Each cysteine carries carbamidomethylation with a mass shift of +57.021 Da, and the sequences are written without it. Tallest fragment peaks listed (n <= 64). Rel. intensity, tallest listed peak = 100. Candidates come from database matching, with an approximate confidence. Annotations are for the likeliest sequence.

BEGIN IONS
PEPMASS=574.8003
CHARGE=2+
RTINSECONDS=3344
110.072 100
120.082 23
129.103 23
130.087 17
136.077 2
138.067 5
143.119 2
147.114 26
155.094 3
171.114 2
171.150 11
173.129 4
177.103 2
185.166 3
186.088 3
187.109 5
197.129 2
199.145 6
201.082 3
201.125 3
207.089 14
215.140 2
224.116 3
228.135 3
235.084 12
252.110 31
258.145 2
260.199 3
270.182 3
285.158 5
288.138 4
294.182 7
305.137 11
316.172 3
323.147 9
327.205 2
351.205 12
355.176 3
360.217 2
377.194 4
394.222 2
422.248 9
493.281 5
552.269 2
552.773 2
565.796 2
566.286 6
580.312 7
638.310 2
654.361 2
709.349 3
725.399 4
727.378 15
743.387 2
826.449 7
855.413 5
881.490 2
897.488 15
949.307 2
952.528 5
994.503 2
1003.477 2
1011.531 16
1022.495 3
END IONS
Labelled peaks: 147.114 [y1]; 294.182 [y2]; 351.205 [y3]; 493.281 [y5]; 580.312 [y6]; 727.378 [y7]; 826.449 [y8]; 897.488 [y9]; 1011.531 [y10]; 252.110 [b2]; 323.147 [b3]; 855.413 [b9]; 129.103 [y1-H2O]; 130.087 [y1-NH3]; 994.503 [y10-NH3]; 235.084 [b2-NH3]; 305.137 [b3-H2O]; 638.310 [b6-H2O]; 709.349 [b7-H2O]; 355.176 [b7-H2O++]; 224.116 [a2]; 565.796 [p-H2O++]; 566.286 [p-NH3++]; 143.119 [internal-AV-CO]; 171.114 [internal-AV]; 186.088 [internal-NA]; 285.158 [internal-NAV]; 110.072 [immonium H]; 120.082 [immonium F]
Putative IDs:
1) HNAVFSAAGFK (almost certain, 99%)
Mods: none | Explained intensity: 74% | Protein match: Aspartate aminotransferase, cytoplasmic (GOT1, P17174) | Position in protein: 144-154 | Species: Homo sapiens | Observed mass: 1147.586 Da | Residues the ladder does not order: none

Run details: The material is from Homo sapiens. Sample details: method: Q Exactive, LC-MS/MS. Fragmentation: HCD.